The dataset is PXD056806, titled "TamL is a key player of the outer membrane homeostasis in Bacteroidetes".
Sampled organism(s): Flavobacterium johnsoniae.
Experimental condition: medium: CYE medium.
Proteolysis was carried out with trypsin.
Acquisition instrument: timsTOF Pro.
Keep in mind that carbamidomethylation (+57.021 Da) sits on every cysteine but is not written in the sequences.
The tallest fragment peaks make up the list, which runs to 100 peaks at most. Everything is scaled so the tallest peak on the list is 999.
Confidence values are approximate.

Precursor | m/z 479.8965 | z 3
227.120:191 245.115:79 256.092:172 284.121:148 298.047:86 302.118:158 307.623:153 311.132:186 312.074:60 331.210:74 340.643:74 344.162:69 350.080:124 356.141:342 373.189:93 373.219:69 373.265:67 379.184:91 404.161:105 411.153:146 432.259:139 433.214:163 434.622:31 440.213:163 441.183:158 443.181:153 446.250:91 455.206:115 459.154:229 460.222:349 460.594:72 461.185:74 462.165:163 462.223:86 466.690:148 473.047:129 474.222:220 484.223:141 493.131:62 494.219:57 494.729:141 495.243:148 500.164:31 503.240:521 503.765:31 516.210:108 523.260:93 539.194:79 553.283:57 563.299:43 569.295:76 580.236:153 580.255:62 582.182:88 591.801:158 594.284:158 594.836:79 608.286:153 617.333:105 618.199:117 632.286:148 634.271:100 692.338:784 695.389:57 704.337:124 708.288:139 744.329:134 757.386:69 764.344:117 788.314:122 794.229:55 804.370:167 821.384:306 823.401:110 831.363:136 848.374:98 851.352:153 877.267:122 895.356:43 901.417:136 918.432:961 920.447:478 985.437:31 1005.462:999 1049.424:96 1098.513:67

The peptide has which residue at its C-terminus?
R (arginine).

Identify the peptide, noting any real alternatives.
{"TMSISPEEMEKR": 0.99}

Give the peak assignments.
y8 1005.462
y7 918.432
y5 692.338
y8^2+ 503.240
y6 821.384
parent-17^3+ 474.222
b4 433.214
b3-18 302.118
internal SPEE 443.181
b11^2+ 632.286
y8-17^2+ 494.729
y3 432.259
y7-17 901.417
internal PEEMEK 744.329
y4 563.299

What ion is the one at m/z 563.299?
Peak m/z 563.299 -> y4: the last 4 residues (MEKR), charge 1+.

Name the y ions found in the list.
y3, y4, y5, y6, y7 and y8.